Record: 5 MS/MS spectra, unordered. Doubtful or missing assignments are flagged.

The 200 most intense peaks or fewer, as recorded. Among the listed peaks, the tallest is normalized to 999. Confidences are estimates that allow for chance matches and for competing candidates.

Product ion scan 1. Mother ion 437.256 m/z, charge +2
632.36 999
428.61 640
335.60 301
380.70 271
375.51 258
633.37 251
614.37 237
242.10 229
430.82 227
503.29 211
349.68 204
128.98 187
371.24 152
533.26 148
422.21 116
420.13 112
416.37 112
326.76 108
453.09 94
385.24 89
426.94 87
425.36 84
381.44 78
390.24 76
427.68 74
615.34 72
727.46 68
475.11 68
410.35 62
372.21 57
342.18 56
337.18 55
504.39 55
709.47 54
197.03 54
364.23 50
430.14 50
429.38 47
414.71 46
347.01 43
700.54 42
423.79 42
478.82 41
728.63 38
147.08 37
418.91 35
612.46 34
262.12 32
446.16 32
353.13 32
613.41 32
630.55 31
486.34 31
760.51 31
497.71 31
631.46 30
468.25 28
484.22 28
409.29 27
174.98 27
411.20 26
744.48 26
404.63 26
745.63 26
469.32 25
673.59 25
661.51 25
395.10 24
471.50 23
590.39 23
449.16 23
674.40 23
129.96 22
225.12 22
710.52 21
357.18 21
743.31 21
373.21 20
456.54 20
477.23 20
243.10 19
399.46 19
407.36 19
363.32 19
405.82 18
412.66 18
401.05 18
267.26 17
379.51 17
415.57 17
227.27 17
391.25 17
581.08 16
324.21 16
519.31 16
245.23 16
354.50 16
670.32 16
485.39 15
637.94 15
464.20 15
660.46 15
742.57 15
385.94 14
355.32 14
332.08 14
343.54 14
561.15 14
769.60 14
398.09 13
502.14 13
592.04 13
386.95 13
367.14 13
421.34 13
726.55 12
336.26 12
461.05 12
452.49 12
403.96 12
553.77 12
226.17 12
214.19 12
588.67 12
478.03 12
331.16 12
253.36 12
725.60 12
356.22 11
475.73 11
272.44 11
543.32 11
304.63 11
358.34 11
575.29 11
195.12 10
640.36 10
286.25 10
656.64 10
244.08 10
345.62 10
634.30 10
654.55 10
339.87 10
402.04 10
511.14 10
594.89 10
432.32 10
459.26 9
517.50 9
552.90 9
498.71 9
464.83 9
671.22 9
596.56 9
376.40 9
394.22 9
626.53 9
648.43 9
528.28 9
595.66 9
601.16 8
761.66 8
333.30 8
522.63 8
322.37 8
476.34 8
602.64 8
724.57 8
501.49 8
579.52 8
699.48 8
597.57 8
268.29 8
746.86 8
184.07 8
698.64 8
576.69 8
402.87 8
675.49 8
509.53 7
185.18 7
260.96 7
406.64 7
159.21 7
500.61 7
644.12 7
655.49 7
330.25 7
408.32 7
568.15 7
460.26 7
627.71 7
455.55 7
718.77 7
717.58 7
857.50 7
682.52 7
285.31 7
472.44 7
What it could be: no reliable match

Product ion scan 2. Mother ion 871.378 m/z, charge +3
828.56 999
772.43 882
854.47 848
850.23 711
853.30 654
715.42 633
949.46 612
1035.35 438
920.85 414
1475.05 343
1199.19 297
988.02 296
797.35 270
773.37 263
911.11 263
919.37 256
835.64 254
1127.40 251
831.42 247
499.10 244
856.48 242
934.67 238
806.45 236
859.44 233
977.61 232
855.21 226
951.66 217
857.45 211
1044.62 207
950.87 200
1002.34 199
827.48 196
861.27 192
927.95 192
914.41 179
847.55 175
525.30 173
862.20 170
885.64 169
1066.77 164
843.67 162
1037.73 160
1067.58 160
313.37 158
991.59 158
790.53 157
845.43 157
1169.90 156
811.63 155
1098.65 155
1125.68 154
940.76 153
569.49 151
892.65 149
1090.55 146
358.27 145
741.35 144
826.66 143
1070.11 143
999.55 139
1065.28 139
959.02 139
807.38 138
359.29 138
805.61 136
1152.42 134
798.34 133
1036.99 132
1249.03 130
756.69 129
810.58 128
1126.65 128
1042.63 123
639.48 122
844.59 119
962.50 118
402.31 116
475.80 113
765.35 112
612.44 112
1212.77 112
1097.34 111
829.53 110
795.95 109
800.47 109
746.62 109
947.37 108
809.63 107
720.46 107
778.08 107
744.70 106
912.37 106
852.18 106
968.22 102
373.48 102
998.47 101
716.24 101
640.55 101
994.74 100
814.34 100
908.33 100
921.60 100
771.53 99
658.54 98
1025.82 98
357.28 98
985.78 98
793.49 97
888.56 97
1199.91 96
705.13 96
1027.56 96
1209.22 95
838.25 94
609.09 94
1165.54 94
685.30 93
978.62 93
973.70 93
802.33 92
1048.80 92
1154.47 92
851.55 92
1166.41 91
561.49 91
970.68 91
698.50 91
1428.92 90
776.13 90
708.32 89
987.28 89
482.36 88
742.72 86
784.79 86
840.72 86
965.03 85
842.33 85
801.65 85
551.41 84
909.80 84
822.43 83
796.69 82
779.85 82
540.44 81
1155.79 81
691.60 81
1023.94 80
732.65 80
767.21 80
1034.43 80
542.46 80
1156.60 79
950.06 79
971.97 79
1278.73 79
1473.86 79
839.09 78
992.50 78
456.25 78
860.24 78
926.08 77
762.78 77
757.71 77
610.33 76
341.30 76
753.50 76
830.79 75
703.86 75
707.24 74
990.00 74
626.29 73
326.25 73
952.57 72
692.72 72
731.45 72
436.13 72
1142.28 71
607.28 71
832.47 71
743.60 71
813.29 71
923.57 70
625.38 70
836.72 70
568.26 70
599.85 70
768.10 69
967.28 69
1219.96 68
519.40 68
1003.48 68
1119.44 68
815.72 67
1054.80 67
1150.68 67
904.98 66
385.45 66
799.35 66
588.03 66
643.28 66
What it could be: not identified

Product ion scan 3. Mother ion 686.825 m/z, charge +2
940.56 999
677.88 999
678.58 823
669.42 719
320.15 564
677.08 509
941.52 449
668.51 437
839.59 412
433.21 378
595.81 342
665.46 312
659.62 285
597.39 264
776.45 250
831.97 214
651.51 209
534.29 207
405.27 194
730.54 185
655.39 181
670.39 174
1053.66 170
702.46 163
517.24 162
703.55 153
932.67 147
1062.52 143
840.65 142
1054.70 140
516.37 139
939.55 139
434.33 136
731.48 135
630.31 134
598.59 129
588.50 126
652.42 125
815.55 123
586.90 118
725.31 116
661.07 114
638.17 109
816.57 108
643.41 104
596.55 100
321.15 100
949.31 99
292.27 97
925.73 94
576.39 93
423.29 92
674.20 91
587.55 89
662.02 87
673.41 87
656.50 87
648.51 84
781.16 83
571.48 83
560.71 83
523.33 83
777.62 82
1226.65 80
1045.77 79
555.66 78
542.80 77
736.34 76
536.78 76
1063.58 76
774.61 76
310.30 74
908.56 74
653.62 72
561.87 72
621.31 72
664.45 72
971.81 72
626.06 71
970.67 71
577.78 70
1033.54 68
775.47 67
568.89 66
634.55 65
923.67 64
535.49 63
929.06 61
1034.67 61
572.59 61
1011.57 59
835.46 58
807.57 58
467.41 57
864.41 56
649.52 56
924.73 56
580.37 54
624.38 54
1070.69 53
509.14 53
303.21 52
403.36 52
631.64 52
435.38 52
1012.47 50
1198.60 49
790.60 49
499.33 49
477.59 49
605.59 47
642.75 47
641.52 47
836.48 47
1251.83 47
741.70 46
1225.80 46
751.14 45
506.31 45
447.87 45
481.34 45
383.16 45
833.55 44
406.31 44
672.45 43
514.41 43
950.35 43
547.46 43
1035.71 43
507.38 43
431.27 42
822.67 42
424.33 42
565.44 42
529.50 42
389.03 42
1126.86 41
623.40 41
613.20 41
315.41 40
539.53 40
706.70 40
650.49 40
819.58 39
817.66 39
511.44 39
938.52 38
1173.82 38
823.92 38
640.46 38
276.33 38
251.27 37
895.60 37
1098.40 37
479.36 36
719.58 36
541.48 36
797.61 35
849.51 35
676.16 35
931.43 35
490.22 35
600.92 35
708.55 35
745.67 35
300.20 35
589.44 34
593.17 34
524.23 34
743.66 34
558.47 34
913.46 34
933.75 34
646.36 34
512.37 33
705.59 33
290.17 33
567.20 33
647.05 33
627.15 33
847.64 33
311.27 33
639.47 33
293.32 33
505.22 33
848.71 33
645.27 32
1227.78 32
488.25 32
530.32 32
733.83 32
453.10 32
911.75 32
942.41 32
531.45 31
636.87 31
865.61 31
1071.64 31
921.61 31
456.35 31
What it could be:
#1 [-17.0265]-QAHLTNQYMQR: 99%
Assigned peaks: y7 940.56; precursor-H2O 2+ 677.88; b3 320.15; y7 iso1 941.52; y6 839.59; b4 433.21; y9 2+ 595.81; y4 597.39; b7 776.45; b5 534.29; a4 405.27; y8 1053.66; b5-NH3 517.24; y6 iso1 840.65; y8 iso1 1054.70; b5-H2O 516.37; b8 939.55; b6-H2O 630.31; y4 iso1 598.59; y5 725.31; a3 292.27; b6 648.51; b7 iso1 777.62; b10 1198.60

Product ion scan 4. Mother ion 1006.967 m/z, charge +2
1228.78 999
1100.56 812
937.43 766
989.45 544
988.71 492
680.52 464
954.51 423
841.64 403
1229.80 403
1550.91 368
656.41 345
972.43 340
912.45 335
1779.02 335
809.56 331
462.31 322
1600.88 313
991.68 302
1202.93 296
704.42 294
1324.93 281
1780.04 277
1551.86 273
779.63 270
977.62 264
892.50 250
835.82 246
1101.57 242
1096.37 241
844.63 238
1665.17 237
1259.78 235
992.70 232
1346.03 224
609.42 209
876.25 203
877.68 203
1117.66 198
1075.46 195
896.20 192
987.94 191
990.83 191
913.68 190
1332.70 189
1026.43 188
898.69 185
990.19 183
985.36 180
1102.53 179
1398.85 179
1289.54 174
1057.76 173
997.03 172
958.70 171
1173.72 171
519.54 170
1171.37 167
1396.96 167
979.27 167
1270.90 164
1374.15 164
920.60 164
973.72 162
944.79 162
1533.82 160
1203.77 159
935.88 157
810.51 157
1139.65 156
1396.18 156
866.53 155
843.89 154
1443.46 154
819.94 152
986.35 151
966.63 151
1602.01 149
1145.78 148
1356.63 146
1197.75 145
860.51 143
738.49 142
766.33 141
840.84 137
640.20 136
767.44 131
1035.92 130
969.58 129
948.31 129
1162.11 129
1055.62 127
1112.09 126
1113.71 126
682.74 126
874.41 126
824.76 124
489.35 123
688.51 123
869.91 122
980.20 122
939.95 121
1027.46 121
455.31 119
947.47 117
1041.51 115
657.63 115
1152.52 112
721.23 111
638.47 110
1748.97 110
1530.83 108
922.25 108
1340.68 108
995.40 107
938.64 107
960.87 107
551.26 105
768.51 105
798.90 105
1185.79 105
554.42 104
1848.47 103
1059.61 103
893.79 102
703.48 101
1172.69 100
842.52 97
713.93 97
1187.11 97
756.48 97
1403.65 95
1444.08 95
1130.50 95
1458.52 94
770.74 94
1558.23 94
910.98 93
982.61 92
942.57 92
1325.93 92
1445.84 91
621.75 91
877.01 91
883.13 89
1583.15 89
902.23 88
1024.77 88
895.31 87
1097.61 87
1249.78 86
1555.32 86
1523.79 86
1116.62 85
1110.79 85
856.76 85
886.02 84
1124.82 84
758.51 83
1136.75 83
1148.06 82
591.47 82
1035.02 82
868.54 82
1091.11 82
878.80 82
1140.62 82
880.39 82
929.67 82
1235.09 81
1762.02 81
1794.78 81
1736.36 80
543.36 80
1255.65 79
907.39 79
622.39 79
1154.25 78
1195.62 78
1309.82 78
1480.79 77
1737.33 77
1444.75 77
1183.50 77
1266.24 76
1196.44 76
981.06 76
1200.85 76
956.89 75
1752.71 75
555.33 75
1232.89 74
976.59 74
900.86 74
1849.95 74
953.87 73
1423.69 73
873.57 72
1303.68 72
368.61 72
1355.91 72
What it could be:
#1 [-17.0265]-QTIENSQGAYQEAFDISK picked at isotope +1: 99%
Assigned peaks: y11 1228.78; y9 1100.56; y8 937.43; y6 680.52; b8 841.64; y11 iso1 1229.80; b14 1550.91; b6 656.41; b9 912.45; b16 1779.02; y7 809.56; y4 462.31; b16 iso1 1780.04; b14 iso1 1551.86; y9 iso1 1101.57; y5 609.42; b12 1332.70; b14-NH3 1533.82; y7 iso1 810.51; y12 1356.63; b4 455.31; b6-H2O 638.47; b8 iso1 842.52; a7 756.48; b13 1403.65; y16 2+ 900.86

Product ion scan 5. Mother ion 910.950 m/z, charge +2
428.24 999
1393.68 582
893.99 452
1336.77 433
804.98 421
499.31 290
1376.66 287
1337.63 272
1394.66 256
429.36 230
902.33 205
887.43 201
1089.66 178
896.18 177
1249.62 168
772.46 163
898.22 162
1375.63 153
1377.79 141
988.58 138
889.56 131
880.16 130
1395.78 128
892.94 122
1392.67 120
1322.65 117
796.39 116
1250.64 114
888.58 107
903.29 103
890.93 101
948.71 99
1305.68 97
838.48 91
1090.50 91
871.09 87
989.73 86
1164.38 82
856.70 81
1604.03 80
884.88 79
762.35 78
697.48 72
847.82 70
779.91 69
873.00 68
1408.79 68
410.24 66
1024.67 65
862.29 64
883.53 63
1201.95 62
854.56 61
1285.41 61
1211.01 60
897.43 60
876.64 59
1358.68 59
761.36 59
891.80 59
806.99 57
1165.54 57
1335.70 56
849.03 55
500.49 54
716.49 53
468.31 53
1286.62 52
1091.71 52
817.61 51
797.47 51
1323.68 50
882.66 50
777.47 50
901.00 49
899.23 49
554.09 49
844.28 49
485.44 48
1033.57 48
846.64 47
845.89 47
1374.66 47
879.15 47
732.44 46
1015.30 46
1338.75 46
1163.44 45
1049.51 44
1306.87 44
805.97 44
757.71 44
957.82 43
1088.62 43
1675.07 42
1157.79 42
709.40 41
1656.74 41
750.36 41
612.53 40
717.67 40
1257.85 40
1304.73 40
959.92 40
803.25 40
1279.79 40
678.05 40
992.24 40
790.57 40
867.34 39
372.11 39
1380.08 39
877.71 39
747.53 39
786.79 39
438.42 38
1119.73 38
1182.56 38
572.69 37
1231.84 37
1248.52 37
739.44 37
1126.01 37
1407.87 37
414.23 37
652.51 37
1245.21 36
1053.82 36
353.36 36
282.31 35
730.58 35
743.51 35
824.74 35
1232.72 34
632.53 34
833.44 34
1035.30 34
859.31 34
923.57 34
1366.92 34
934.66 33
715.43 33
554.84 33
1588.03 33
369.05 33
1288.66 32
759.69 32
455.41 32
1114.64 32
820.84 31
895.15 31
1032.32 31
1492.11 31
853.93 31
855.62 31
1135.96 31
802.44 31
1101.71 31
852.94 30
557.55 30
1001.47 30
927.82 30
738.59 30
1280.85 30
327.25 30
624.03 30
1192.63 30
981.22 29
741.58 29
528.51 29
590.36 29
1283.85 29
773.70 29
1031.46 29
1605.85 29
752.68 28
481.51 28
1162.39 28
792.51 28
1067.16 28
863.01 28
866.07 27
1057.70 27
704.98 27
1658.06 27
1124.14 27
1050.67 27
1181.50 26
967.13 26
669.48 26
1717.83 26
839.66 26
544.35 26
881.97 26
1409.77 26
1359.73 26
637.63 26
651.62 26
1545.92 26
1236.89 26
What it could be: none found

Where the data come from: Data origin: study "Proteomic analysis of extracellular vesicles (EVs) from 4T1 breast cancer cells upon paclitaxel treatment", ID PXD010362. The sample derives from Mus musculus. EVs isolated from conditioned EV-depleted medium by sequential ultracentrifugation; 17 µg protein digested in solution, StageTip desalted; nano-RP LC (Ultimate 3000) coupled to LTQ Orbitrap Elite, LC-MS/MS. Instrument | LTQ Orbitrap Elite. Low-resolution MS/MS; allow 0.5 m/z on fragment masses.